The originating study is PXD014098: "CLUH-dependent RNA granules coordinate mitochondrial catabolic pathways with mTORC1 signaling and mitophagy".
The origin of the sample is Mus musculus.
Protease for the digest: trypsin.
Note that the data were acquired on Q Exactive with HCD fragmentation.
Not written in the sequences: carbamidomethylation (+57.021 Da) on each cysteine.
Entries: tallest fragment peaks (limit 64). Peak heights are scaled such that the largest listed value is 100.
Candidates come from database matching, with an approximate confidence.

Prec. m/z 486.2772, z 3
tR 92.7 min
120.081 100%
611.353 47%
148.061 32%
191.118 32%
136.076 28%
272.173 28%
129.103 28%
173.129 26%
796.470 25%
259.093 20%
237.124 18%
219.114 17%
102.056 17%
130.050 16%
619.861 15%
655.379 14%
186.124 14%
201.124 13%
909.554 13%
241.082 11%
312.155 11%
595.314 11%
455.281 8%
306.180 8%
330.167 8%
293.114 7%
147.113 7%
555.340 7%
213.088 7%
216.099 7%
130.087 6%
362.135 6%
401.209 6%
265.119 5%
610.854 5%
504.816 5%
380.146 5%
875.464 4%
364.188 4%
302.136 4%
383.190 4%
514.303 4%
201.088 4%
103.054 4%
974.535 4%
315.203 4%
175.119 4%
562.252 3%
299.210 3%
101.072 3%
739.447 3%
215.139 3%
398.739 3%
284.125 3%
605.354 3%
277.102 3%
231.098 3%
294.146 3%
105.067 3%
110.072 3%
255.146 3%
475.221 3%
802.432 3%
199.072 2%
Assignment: FAQ[+0.9840]TVIGKPIEPR [99%]
Modifications: deamidation on Q3; Backbone bonds with an ion: 11 of 12; Protein: Peroxisomal bifunctional enzyme (Ehhadh, Q9DBM2); Residues: 182-194; Taxon: Mus musculus; Residues whose order the peaks leave open: I10-E11
Marked peaks: imm. E at 102.056, imm. F at 120.081, internal-TV-CO at 173.129, y1 at 175.119, internal-GK at 186.124, a2 at 191.118, internal-AQ[+0.9840] at 201.088, internal-TV at 201.124, internal-Q[+0.9840]T-H2O at 213.088, b2 at 219.114, internal-Q[+0.9840]T at 231.098, y2-NH3 at 255.146, y2 at 272.173, internal-AQ[+0.9840]T-H2O at 284.125, internal-IGK at 299.210, internal-AQ[+0.9840]T at 302.136, y5(2+) at 306.180, internal-Q[+0.9840]TV-H2O at 312.155, internal-Q[+0.9840]TV at 330.167, y7(2+) at 398.739, y8(2+) at 455.281, y9(2+) at 504.816, y4 at 514.303, y10(2+) at 555.340, y11-H2O(2+) at 610.854, y5 at 611.353, y11(2+) at 619.861, y12(2+) at 655.379, y6 at 739.447, y7 at 796.470, y8 at 909.554